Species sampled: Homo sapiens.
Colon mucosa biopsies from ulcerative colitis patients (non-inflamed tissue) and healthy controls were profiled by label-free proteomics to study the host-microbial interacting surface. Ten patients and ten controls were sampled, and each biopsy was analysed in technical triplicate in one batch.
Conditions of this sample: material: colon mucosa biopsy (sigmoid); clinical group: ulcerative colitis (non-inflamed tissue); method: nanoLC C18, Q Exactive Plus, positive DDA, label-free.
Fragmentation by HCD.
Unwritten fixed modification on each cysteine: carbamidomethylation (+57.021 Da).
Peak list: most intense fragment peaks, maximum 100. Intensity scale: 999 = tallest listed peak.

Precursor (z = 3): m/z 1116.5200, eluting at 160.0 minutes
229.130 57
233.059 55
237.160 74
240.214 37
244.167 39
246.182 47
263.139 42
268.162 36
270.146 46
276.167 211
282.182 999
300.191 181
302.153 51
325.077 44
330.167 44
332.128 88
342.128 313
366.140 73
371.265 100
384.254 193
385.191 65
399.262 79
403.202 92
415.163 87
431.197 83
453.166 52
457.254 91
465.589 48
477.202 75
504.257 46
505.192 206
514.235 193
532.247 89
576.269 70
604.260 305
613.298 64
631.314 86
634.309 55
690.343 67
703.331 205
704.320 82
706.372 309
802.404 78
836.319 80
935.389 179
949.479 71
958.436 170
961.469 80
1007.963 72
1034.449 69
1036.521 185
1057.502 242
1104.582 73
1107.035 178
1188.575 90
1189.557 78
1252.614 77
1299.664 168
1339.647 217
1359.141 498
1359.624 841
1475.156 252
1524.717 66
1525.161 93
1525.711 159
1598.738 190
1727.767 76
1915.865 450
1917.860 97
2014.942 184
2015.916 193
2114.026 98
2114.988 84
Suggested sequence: (+42.01)-TVVCEPEDYVVVSTEMQSSESKDTSLETR, probable, 90%
Chemical formula: C138H223N35O57S2
Error: +9.4 ppm
Intensity explained: 42%
Bonds covered: 14 of 28
Stretches of unproven order: T1-E5, P6-D8, S13-T14, M16-Q17, S19-E20, K22-D23, T24-E27, T28-R29
Annotation: 276.17: y2, 330.17: internal-SLE, 342.13: internal-PED, 505.19: internal-PEDY, 604.26: internal-PEDYV, 703.33: internal-PEDYVV, 706.37: y6, 949.48: y8, 958.44: y17²⁺, 1007.96: y18²⁺, 1036.52: y9, 1057.50: y19²⁺, 1107.04: y20²⁺, 1188.58: y21²⁺, 1252.61: y11, 1339.65: y12, 1359.14: y24²⁺, 1598.74: y14, 1727.77: y15, 1915.87: y17, 2014.94: y18, 2114.03: y19